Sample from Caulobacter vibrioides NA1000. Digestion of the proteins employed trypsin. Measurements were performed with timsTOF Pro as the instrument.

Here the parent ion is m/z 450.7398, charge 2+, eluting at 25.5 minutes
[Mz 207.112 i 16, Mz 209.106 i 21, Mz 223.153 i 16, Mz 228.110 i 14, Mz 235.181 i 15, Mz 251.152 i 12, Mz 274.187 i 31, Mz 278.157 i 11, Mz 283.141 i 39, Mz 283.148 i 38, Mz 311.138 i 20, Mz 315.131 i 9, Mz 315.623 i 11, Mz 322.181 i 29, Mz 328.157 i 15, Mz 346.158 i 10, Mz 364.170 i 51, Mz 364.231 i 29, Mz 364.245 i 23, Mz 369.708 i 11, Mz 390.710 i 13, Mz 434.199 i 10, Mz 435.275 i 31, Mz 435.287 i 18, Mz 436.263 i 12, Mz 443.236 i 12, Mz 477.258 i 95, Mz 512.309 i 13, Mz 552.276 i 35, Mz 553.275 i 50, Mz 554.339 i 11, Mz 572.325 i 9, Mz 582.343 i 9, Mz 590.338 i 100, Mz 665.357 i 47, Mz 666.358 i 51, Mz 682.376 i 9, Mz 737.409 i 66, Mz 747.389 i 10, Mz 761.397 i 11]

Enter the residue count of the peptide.
7 amino acid residues.

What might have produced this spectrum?
YFIIHAH - strong

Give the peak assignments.
ion	m/z
a2	283.141
b2	311.138
y3-H2O	346.158
y3	364.170
int(IIH)	364.231
y4	477.258
y5	590.338
y6	737.409

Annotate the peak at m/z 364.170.
m/z 364.170 is due to y3, that is, the last 3 residues (HAH), charge 1+.

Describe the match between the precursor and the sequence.
Calculation gives m/z 450.7400, hence an error of -0.4 ppm.